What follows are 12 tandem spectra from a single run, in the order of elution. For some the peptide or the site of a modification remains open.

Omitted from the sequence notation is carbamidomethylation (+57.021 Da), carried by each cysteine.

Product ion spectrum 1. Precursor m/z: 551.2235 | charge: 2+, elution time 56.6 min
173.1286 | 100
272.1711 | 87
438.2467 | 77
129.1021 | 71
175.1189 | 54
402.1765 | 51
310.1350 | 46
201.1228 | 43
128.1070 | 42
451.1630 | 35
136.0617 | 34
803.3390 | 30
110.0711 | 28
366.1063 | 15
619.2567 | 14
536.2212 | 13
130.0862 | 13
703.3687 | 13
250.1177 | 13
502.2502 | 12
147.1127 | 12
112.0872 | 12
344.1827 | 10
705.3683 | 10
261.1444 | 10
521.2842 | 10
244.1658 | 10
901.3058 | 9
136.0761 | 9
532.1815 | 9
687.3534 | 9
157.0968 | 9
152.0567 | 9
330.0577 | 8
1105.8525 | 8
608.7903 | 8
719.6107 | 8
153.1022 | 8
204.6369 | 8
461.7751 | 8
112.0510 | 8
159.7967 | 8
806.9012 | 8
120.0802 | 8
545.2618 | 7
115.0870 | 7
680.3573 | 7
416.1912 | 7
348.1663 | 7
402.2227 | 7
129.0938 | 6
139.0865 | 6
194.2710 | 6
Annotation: 175.1189: y1 | 272.1711: y2 | 536.2212: y4 | 451.1630: y7++ | 201.1228: b2 | 438.2467: y4-H3PO4 | 619.2567: y5-H3PO4 | 310.1350: y5-H3PO4++ | 803.3390: y7-H3PO4 | 402.1765: y7-H3PO4++ | 173.1286: a2 | 366.1063: PST(ph) internal | 112.0872: Imm-R-NH3
Call: VTPST(ph)PS(ph)PR
Reliability: probable, 95%
Protein match: Runt-related transcription factor 3 (RUNX3, Q13761)
Protein positions: 208-216

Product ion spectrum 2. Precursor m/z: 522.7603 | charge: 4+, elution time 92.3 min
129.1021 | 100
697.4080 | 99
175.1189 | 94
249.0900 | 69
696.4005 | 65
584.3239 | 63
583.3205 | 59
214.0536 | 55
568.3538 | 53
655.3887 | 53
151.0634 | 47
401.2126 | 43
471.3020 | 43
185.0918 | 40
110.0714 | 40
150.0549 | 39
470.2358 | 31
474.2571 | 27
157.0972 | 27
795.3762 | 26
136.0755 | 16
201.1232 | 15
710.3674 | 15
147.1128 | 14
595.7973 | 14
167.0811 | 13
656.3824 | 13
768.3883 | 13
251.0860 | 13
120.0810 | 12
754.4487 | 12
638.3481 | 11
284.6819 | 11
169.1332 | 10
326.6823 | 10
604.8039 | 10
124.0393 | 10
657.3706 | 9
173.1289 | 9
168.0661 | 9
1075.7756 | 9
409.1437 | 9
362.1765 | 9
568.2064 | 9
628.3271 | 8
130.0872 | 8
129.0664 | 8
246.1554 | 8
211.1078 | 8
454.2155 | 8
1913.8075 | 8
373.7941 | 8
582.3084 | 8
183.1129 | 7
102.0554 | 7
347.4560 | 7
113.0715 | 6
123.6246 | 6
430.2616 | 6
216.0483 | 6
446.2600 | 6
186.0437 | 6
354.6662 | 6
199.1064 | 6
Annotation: 175.1189: y1 | 471.3020: y4 | 568.3538: y5 | 284.6819: y5++ | 655.3887: y6 | 754.4487: y7 | 446.2600: y8++ | 628.3271: b6 | 638.3481: y12-H3PO4++ | 710.3674: y14-H3PO4++ | 102.0554: Imm-E | 110.0714: Imm-H
Call: KVEVDGSLS(ph)DSHVSPPAKR
Reliability: possible, 50%
Competing matches: KVEVDGS(ph)LSDSHVSPPAKR, unlikely, 35%; KVEVDGSLSDS(ph)HVSPPAKR, unlikely, 10%
The fragments leave the site open.
Protein match: ATPase family AAA domain-containing protein 2B (ATAD2B, Q9ULI0)
Protein positions: 73-91

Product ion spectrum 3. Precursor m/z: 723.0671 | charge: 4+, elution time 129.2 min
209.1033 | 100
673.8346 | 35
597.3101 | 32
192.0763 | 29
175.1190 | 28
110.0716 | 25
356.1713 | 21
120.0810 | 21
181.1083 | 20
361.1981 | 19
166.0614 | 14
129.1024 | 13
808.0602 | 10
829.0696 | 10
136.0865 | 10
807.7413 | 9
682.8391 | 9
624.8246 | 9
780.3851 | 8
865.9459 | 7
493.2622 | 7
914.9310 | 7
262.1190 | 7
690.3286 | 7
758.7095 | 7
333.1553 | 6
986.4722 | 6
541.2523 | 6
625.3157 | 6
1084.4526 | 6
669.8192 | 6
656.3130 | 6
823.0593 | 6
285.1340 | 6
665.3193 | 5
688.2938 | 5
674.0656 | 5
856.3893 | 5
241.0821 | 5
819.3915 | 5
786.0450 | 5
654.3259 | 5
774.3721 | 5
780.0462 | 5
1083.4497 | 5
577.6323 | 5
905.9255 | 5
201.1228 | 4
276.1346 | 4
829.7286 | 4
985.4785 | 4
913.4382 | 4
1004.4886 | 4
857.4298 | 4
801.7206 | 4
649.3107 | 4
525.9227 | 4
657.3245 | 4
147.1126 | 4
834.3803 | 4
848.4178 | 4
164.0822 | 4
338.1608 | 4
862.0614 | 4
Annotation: 175.1190: y1 | 597.3101: y5 | 525.9227: y13+++ | 209.1033: b2 | 356.1713: b3 | 541.2523: b5 | 688.2938: b6 | 914.9310: y16-H3PO4++ | 338.1608: b3-H2O | 181.1083: a2 | 262.1190: FN internal | 276.1346: FQ internal | 285.1340: HF internal | 333.1553: FNA internal | 110.0716: Imm-H | 120.0810: Imm-F
Call: AHFNAM(ox)FQPSS(ph)PTRRPGFS(ph)PTSHR
Reliability: unlikely, 35%
Competing matches: AHFNAM(ox)FQPS(ph)S(ph)PTRRPGFSPTSHR, unlikely, 25%; AHFNAM(ox)FQPS(ph)SPTRRPGFS(ph)PTSHR, unlikely, 10%; AHFNAM(ox)FQPSS(ph)PT(ph)RRPGFSPTSHR, unlikely, 10%; none of these, unlikely, 20%
The fragments leave the site open.
Protein match: General transcription factor 3C polypeptide 2 (GTF3C2, Q8WUA4)
Protein positions: 883-906

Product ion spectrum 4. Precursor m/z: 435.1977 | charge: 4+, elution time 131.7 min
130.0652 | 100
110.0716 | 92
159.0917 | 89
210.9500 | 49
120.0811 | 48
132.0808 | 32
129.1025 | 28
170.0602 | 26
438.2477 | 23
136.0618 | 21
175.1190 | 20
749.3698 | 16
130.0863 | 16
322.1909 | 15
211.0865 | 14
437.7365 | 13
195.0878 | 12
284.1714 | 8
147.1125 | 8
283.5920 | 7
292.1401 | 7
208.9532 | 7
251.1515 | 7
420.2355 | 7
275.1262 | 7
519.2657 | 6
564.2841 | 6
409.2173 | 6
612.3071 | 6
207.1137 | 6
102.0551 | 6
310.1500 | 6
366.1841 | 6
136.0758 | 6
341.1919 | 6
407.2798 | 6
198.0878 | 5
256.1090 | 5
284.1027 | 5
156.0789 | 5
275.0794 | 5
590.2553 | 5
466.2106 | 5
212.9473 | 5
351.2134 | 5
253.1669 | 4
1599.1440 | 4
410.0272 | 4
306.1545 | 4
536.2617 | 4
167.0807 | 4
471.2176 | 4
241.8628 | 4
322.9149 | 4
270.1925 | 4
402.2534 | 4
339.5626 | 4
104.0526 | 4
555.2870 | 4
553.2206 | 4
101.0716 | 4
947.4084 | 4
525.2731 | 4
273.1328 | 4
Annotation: 147.1125: y1 | 284.1714: y2 | 341.1919: y3 | 438.2477: y4 | 525.2731: y5 | 612.3071: y6 | 749.3698: y7 | 564.2841: y11++ | 129.1025: y1-H2O | 130.0863: y1-NH3 | 420.2355: y4-H2O | 366.1841: y7-H2O++ | 555.2870: y11-H2O++ | 256.1090: b2-H3PO4 | 292.1401: PGH internal | 110.0716: Imm-H | 159.0917: Imm-W
Call: WS(ph)WAGALHHSSPGHK
Reliability: confident, 99%
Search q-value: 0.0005
Protein match: MAP7 domain-containing protein 1 (MAP7D1, Q3KQU3)
Protein positions: 231-245

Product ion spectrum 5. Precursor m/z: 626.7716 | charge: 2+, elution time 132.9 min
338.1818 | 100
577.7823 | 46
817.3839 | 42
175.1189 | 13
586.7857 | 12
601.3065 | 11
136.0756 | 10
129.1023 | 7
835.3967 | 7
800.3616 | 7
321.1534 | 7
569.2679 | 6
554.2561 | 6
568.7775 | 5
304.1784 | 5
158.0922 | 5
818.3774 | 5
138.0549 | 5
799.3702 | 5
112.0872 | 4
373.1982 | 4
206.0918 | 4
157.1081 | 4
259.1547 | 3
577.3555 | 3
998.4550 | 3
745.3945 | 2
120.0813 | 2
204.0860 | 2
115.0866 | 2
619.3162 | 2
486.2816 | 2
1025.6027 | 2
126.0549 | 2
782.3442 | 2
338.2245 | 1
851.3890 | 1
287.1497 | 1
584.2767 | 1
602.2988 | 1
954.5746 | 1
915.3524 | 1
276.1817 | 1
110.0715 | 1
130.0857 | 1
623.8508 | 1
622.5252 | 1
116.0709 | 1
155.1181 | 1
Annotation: 175.1189: y1 | 338.1818: y2 | 554.2561: y4 | 304.1784: b2 | 915.3524: b7 | 157.1081: y1-H2O | 158.0922: y1-NH3 | 321.1534: y2-NH3 | 851.3890: y7-H3PO4 | 998.4550: y8-H3PO4 | 287.1497: b2-NH3 | 373.1982: b3-H3PO4 | 486.2816: b4-H3PO4 | 601.3065: b5-H3PO4 | 817.3839: b7-H3PO4 | 276.1817: a2 | 577.7823: prec-H3PO4++ | 112.0872: Imm-R-NH3 | 120.0813: Imm-F | 136.0756: Imm-Y
Call: RFS(ph)LDTDYR
Reliability: confident, 98%
Protein match: Probable ribonuclease ZC3H12C (ZC3H12C, Q9C0D7)
Protein positions: 610-618

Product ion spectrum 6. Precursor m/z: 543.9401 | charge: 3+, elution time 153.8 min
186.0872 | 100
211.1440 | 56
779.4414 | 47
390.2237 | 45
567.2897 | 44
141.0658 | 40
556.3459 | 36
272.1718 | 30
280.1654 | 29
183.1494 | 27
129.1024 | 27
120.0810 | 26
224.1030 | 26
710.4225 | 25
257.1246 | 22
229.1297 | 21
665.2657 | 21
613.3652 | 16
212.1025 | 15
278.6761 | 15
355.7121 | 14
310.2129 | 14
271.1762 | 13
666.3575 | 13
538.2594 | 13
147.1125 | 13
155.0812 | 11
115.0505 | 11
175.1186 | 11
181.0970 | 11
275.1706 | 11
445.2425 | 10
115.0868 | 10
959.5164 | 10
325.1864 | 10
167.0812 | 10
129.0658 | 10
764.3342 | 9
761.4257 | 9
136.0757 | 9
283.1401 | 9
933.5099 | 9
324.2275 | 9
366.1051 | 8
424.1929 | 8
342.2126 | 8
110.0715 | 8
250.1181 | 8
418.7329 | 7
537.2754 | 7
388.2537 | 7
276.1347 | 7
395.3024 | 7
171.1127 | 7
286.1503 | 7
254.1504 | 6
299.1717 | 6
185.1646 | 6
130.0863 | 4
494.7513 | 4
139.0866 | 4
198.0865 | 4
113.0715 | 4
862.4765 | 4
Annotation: 147.1125: y1 | 275.1706: y3 | 388.2537: y4 | 556.3459: y6 | 278.6761: y6++ | 613.3652: y7 | 710.4225: y8 | 355.7121: y8++ | 538.2594: y11++ | 115.0505: b2 | 186.0872: b3 | 257.1246: b4 | 129.1024: y1-H2O | 130.0863: y1-NH3 | 779.4414: y9-H3PO4 | 390.2237: y9-H3PO4++ | 424.1929: b7-H2O | 537.2754: b8-H2O | 229.1297: a4 | 299.1717: GGAL internal | 366.1051: PTS(ph) internal
Call: GGAAGGALPTS(ph)PGPALGAK
Reliability: probable, 95%
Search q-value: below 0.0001
Protein match: Inactive phospholipase C-like protein 2 (PLCL2, Q9UPR0)
Protein positions: 7-25

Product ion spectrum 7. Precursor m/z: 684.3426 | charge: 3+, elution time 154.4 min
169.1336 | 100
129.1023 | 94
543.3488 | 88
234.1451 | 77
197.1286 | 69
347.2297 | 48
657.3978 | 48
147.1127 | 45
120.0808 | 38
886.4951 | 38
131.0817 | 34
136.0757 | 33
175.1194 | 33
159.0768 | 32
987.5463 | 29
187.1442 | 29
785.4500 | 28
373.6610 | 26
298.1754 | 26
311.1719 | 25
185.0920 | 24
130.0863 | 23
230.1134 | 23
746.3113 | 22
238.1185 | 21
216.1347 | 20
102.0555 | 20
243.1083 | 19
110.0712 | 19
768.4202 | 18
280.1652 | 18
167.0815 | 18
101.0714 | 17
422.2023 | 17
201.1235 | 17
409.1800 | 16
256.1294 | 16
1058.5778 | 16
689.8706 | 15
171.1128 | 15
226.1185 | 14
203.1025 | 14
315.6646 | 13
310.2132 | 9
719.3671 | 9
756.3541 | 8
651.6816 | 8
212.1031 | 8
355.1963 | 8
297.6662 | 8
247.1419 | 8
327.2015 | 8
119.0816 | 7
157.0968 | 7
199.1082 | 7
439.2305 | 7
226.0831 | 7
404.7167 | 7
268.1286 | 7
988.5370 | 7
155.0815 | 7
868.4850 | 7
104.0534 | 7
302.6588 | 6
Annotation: 147.1127: y1 | 234.1451: y2 | 347.2297: y3 | 543.3488: y5 | 657.3978: y6 | 785.4500: y7 | 886.4951: y8 | 987.5463: y9 | 1058.5778: y10 | 159.0768: b2 | 256.1294: b3 | 355.1963: b4 | 129.1023: y1-H2O | 130.0863: y1-NH3 | 216.1347: y2-H2O | 768.4202: y7-NH3 | 868.4850: y8-H2O | 238.1185: b3-H2O | 131.0817: a2 | 327.2015: a4 | 651.6816: prec-H3PO4+++ | 280.1652: PVT-H2O internal | 298.1754: PVT internal | 310.2132: PVL internal | 311.1719: NPV internal | 439.2305: QNPV internal | 101.0714: Imm-Q
Call: ASPVTTS(ph)PTAATTQNPVLSK
Reliability: likely, 65%
Competing matches: ASPVTT(ph)SPTAATTQNPVLSK, unlikely, 10%; ASPVTTSPT(ph)AATTQNPVLSK, unlikely, 10%; ASPVT(ph)TSPTAATTQNPVLSK, unlikely, 5%
The fragments leave the site open.
Protein match: Ligand-dependent corepressor (LCOR, Q96JN0)
Protein positions: 36-55

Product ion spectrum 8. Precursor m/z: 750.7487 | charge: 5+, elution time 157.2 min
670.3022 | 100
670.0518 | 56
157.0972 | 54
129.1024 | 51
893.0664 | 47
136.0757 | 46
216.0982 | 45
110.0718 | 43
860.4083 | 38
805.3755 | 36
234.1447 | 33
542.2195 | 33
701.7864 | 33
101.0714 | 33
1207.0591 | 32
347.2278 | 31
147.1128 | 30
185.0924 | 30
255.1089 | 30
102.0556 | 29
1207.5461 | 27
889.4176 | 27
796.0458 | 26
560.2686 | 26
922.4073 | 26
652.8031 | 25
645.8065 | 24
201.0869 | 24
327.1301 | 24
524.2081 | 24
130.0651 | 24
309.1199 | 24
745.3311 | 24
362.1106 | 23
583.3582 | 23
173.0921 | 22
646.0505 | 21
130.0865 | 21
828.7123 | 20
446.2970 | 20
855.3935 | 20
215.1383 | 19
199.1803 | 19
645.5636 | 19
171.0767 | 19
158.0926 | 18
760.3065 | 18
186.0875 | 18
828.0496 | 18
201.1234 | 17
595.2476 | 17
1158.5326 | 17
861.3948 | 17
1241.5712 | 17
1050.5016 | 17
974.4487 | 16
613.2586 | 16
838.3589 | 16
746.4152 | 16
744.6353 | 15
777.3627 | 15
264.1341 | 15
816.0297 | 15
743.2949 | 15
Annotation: 147.1128: y1 | 234.1447: y2 | 347.2278: y3 | 446.2970: y4 | 583.3582: y5 | 746.4152: y6 | 974.4487: y17++ | 1158.5326: y20++ | 893.0664: y23+++ | 1207.5461: y32+++ | 760.3065: b7 | 129.1024: y1-H2O | 130.0865: y1-NH3 | 215.1383: y4-NH3++ | 1241.5712: y22-H3PO4++ | 327.1301: b3-H2O | 542.2195: b5-H2O | 613.2586: b6-H2O | 743.2949: b7-NH3 | 855.3935: b8-H2O | 102.0556: a1 | 362.1106: PPS(ph) internal | 101.0714: Imm-Q | 110.0718: Imm-H | 136.0757: Imm-Y
Call: ESQNTAEIISPPS(ph)PDRPPHSQTSGSCYYHVISK
Reliability: possible, 55%
Competing matches: ESQNTAEIIS(ph)PPSPDRPPHSQTSGSCYYHVISK, unlikely, 35%
The fragments leave the site open.
Protein match: Histone-lysine N-methyltransferase 2A (KMT2A, Q03164)
Protein positions: 2109-2141

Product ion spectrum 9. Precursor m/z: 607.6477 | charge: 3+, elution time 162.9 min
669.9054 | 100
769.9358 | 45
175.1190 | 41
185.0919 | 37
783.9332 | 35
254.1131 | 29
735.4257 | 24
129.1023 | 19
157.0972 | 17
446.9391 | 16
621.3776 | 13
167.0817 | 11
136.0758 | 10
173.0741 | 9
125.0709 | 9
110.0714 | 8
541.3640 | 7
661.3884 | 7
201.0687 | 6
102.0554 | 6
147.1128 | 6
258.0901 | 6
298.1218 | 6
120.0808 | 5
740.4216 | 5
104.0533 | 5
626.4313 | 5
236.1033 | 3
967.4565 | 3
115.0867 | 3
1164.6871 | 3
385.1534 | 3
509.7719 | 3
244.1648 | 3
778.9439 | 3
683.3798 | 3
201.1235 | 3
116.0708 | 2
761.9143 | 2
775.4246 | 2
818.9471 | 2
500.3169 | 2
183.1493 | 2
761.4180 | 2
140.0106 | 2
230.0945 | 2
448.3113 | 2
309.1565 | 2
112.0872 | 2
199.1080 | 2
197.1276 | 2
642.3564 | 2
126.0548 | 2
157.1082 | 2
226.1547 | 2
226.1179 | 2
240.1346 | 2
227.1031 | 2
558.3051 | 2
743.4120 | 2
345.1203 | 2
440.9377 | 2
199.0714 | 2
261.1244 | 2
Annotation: 175.1190: y1 | 626.4313: y5 | 448.3113: y7++ | 541.3640: y9++ | 621.3776: y10++ | 669.9054: y11++ | 735.4257: y12++ | 185.0919: b2 | 157.1082: y1-H2O | 661.3884: y11-NH3++ | 769.9358: y13-H3PO4++ | 167.0817: b2-H2O | 254.1131: b3-H3PO4 | 385.1534: b4-H3PO4 | 157.0972: a2 | 230.0945: PC-CO internal | 258.0901: PC internal | 345.1203: PCS internal | 104.0533: Imm-M | 112.0872: Imm-R-NH3
Call: SPS(ph)MPCSVIRPILKR
Reliability: likely, 65%
Competing matches: S(ph)PSMPCSVIRPILKR, unlikely, 30%
The fragments leave the site open.
Protein match: M-phase inducer phosphatase 2 (CDC25B, P30305)
Protein positions: 321-335

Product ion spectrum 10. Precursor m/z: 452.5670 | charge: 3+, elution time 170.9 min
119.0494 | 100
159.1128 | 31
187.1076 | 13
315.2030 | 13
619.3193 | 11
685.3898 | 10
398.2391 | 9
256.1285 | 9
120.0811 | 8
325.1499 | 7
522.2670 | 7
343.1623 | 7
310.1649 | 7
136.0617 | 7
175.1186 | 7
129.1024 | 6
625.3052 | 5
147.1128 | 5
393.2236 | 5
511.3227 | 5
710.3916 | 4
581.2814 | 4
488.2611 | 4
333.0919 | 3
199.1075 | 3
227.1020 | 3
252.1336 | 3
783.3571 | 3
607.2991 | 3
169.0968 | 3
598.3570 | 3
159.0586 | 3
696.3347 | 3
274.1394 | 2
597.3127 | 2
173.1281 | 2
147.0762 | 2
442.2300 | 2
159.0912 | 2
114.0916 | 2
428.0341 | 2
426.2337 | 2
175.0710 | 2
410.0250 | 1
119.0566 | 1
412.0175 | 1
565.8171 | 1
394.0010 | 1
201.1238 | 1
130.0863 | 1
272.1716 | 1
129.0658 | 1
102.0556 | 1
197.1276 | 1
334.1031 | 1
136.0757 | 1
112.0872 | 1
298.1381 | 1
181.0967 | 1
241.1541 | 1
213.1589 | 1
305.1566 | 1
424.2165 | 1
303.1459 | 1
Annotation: 147.1128: y1 | 315.2030: y3 | 305.1566: y5++ | 696.3347: y6 | 783.3571: y7 | 187.1076: b2 | 274.1394: b3 | 129.1024: y1-H2O | 130.0863: y1-NH3 | 201.1238: y2-NH3 | 398.2391: y4-H3PO4 | 511.3227: y5-H3PO4 | 598.3570: y6-H3PO4 | 685.3898: y7-H3PO4 | 169.0968: b2-H2O | 256.1285: b3-H2O | 343.1623: b4-H2O | 442.2300: b5-H2O | 159.1128: a2
Call: SVSSVLSSLT(ph)PAK
Reliability: confident, 98%
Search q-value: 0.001
Protein match: Metastasis-associated protein MTA1 (MTA1, Q13330)
Protein positions: 555-567

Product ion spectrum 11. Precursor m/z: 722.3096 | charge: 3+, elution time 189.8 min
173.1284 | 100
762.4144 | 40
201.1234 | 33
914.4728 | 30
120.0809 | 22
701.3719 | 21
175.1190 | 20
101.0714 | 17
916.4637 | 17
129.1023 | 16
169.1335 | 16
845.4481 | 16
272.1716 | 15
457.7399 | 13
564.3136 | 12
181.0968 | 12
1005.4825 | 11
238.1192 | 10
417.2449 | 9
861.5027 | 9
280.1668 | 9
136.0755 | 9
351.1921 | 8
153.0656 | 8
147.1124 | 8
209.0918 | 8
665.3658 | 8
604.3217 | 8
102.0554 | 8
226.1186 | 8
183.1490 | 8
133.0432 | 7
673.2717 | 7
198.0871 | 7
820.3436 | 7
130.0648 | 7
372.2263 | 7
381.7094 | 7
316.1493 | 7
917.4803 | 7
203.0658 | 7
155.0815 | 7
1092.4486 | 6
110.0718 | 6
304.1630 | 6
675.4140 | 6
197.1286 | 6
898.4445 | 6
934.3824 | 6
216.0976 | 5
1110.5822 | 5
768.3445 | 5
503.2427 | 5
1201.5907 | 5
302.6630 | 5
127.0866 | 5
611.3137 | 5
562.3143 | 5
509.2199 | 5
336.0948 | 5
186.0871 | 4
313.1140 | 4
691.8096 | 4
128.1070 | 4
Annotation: 175.1190: y1 | 304.1630: y2 | 417.2449: y3 | 564.3136: y4 | 665.3658: y5 | 762.4144: y6 | 381.7094: y6++ | 201.1234: b2 | 316.1493: b3 | 845.4481: y7-H3PO4 | 1005.4825: y8-H3PO4 | 503.2427: y8-H3PO4++ | 1201.5907: y10-H3PO4 | 691.8096: y11-H3PO4++ | 768.3445: b8-H3PO4 | 173.1284: a2 | 127.0866: GP-CO internal | 155.0815: GP internal | 169.1335: PV-CO internal | 186.0871: QG internal | 197.1286: PV internal | 198.0871: SQ-H2O internal | 203.0658: DS internal | 216.0976: SQ internal | 336.0948: GPT(ph) internal | 101.0714: Imm-Q | 102.0554: Imm-E | 120.0809: Imm-F | 133.0432: Imm-C(cam)
Call: TVDSQGPT(ph)PVCT(ph)PTFLER
Reliability: probable, 95%
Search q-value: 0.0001
Protein match: MKI67 FHA domain-interacting nucleolar phosphoprotein (NIFK, Q9BYG3)
Protein positions: 227-244

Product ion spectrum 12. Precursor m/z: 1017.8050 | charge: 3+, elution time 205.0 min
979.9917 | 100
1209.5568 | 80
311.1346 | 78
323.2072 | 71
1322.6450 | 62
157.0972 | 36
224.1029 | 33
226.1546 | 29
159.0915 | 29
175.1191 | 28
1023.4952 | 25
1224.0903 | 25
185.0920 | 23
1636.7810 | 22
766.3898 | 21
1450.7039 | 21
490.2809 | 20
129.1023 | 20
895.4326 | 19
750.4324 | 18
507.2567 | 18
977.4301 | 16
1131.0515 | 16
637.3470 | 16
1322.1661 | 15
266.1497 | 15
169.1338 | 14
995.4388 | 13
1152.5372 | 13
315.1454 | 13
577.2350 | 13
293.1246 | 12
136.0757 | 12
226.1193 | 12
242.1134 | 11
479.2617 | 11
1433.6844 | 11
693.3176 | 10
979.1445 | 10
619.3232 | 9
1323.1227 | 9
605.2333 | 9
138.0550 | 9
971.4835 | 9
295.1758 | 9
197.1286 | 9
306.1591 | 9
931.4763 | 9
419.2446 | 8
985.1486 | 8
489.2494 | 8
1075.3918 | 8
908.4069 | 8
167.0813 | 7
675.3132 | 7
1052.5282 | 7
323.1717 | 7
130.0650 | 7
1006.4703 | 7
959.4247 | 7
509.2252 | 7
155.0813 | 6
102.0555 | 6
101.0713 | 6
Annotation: 175.1191: y1 | 306.1591: y2 | 419.2446: y3 | 490.2809: y4 | 619.3232: y5 | 766.3898: y6 | 895.4326: y7 | 1023.4952: y8 | 1152.5372: y9 | 1209.5568: y10 | 1322.6450: y11 | 1450.7039: y12 | 1636.7810: y13 | 931.4763: y15++ | 979.9917: y16++ | 1131.0515: y20++ | 1224.0903: y22++ | 185.0920: b2 | 242.1134: b3 | 605.2333: b6 | 1006.4703: y8-NH3 | 1433.6844: y12-NH3 | 971.4835: y16-NH3++ | 167.0813: b2-H2O | 224.1029: b3-H2O | 311.1346: b4-H3PO4 | 507.2567: b6-H3PO4 | 693.3176: b8-H3PO4 | 908.4069: b11-H3PO4 | 995.4388: b12-H3PO4 | 157.0972: a2 | 577.2350: a6 | 985.1486: prec-H3PO4+++ | 155.0813: PG internal | 169.1338: PV-CO internal | 197.1286: PV internal | 226.1546: PK internal | 315.1454: WQ internal | 323.2072: PPK internal | 637.3470: PPKWQ internal | 750.4324: PPKWQI internal | 101.0713: Imm-Q | 102.0555: Imm-E | 159.0915: Imm-W
Call: SPGS(ph)PVGEGTGSPPKWQIGEQEFEALMR
Reliability: probable, 90%
Competing matches: S(ph)PGSPVGEGTGSPPKWQIGEQEFEALMR, unlikely, 10%
The fragments leave the site open.
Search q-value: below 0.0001
Protein match: Alpha-adducin (ADD1, P35611)
Protein positions: 355-382

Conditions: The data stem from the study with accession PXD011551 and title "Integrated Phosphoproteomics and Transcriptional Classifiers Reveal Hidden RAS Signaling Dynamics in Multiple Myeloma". The sample was prepared from Homo sapiens. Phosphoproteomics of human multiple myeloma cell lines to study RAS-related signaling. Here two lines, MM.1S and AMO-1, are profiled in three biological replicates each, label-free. Sample conditions: health: multiple myeloma; strain: AMO-1; extract: phosphopeptide enrichment (Fe3+-IMAC). Digest: trypsin. Instrument: Q Exactive Plus; fragmentation: HCD.